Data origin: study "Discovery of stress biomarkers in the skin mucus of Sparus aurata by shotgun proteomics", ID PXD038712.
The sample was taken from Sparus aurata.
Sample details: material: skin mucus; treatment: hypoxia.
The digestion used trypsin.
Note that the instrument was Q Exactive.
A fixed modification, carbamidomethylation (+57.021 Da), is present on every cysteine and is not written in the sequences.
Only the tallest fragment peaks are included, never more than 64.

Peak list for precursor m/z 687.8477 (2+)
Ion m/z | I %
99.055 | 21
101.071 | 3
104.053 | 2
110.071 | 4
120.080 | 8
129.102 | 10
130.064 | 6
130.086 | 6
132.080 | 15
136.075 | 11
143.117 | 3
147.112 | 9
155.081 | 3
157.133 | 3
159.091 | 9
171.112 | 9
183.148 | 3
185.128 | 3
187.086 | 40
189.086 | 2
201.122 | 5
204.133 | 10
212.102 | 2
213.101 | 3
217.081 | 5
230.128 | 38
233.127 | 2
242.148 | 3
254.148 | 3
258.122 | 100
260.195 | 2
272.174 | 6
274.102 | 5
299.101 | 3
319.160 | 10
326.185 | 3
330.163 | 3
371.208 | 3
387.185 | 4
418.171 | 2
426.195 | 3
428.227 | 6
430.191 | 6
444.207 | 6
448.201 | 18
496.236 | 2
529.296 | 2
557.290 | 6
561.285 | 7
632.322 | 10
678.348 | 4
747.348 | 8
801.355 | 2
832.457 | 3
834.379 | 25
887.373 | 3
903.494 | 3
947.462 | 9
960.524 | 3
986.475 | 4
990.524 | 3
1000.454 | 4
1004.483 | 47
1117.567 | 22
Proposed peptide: AWIGLSDAIEDGK
Confidence: 99%
Other contenders: none
Modifications: none | Calculated mass: 1373.6827 Da | Share of listed intensity explained: 66% | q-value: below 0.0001 | Order not fixed by the main ion series: A1-W2
Peaks accounted for: 129.102 y1-H2O, 130.086 y1-NH3, 143.117 internal IG-CO, 147.112 y1, 157.133 internal AI-CO, 159.091 immonium W, 171.112 internal IG, 185.128 internal AI, 201.122 internal LS, 204.133 y2, 230.128 a2, 258.122 b2, 274.102 internal SDA, 319.160 y3, 371.208 b3, 387.185 internal LSDA, 428.227 b4, 430.191 y4-H2O, 448.201 y4, 561.285 y5, 632.322 y6, 747.348 y7, 834.379 y8, 947.462 y9, 986.475 y10-H2O, 1004.483 y10, 1117.567 y11